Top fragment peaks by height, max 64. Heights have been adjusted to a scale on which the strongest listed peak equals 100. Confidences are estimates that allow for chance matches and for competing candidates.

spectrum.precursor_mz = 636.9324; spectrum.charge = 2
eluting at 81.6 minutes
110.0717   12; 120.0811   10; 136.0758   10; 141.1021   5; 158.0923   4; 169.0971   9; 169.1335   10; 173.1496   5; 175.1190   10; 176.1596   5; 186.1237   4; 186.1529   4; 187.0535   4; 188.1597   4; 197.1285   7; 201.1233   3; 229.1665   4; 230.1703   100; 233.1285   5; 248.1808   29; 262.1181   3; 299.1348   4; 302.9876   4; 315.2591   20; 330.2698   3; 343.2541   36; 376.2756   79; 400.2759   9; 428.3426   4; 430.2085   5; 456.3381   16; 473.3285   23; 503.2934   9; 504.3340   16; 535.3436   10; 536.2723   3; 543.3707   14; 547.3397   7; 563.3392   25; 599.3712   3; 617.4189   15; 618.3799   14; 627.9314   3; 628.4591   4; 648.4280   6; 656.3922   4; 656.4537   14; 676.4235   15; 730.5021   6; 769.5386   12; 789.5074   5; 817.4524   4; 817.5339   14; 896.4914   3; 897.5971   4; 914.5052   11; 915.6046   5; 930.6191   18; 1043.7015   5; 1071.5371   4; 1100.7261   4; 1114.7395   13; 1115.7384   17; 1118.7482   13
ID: [TMT6plex]-LLSLLQK[TMT6plex]
Confidence: 90%
Theoretical neutral mass: 1271.8583 Da
Mass error: -6.3 ppm
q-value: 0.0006
Annotated peaks:
* 230.1703 = tag ion
* 376.2756 = y1
* 343.2541 = b1
* 315.2591 = a1
* 930.6191 = y6
* 504.3340 = y2
* 456.3381 = b2
* 617.4189 = y3
* 817.5339 = y5
* 543.3707 = b3
* 656.4537 = b4
* 769.5386 = b5
* 730.5021 = y4
* 897.5971 = b6
* 628.4591 = a4
* 428.3426 = a2
* 627.9314 = precursor-18(2+)

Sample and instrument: Organism: Equus caballus. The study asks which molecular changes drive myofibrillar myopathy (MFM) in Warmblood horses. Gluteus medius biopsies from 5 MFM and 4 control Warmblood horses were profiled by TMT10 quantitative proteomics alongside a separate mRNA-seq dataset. The sample: strain: Warmblood; material: gluteus medius muscle; mixed groups: myofibrillar myopathy and control horses in one TMT10 set; extract: RIPA buffer protein extract, tryptic peptides. Digest: trypsin. The mass spectrometer used for acquisition was Q Exactive HF.